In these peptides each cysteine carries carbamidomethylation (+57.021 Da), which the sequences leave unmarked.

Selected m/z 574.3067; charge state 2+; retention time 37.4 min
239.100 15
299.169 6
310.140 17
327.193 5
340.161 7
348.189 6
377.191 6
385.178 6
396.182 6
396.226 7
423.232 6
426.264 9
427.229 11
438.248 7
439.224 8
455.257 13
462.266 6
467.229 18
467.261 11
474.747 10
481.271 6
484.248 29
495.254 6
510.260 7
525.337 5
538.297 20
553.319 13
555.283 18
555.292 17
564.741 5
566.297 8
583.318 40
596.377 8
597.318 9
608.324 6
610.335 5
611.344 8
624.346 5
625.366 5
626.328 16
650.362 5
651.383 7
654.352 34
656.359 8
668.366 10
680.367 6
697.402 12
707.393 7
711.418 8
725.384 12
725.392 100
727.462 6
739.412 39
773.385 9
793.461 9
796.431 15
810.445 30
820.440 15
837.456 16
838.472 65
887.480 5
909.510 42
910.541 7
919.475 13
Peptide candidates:
1. VGGAQAVAALAYG - 0.99
Calculated monoisotopic mass: 1146.6033 Da | Mass error: -3.9 ppm | Matched intensity: 41% | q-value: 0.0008 | Protein match: Histidinol dehydrogenase (hisD, Q9A5V1) | Location: 184-196 | Species: Caulobacter vibrioides | Order taken from the database: V1-A6, Y12-G13
Peak assignments: 725.392 b9 | 838.472 b10 | 909.510 b11 | 583.318 b7 | 654.352 b8 | 484.248 b6 | 310.140 y3 | 239.100 y2 | 566.297 b7-NH3 | 348.189 internal-LAY | 299.169 internal-QAV | 396.182 b5-NH3

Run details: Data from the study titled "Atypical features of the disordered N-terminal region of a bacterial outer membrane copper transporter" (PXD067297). The analysed material came from Caulobacter vibrioides NA1000. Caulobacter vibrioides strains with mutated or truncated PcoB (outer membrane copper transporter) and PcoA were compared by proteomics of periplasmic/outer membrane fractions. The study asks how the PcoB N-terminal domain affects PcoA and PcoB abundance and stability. Protease for the digest: trypsin. Acquisition was done on timsTOF Pro.